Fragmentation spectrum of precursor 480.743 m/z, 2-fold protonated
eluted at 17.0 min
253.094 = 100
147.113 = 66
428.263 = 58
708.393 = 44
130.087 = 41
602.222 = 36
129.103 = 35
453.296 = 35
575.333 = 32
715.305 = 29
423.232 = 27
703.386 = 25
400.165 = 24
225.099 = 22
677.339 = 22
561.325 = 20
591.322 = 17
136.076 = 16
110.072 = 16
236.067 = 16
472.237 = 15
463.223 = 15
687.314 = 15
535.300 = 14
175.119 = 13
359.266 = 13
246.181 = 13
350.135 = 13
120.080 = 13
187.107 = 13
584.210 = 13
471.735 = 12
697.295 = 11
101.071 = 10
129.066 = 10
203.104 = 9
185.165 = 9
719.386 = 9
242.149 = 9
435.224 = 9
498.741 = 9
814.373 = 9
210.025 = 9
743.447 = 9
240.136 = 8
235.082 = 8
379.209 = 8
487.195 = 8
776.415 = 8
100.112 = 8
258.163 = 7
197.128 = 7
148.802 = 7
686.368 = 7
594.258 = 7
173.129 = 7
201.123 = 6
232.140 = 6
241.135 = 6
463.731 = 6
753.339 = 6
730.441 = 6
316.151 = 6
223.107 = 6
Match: DHFSDLVK - 0.99
Mods: none; Molecular formula: C43H65N11O14; Theoretical neutral mass: 959.4712 Da; Explained intensity: 56%; Bond coverage: 7 of 7; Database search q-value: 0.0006; Source protein: Uncharacterized protein C10orf120 (C10orf120, Q5SQS8); Protein's organism: Homo sapiens; Measured neutral mass: 959.471 Da; Order taken from the database: none
Peak annotations: 147.113 y1+ +K | 246.181 y2+ +V | 359.266 y3+ +L | 561.325 y5+ +SD | 708.393 y6+ +F | 423.232 y7++ +H | 253.094 b2+ +DH | 400.165 b3+ +F | 487.195 b4+ +S | 602.222 b5+ +D | 715.305 b6+ +L | 814.373 b7+ +V | 129.103 y1-H2O+ | 130.087 y1-NH3+ | 235.082 b2-H2O+ | 584.210 b5-H2O+ | 697.295 b6-H2O+ | 225.099 a2+ | 687.314 a6+ | 471.735 precursor-H2O++ | 316.151 internal-SDL | 350.135 internal-FSD | 463.223 internal-FSDL | 110.072 Imm-H | 120.080 Imm-F

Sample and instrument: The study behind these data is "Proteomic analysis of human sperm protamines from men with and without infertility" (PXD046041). Taxonomy: Homo sapiens. Experimental condition: material: sperm; extract: acid-extracted protamines, gel bands of protamine 1 and 2. Proteolysis: trypsin. Source instrument: Orbitrap Fusion Lumos.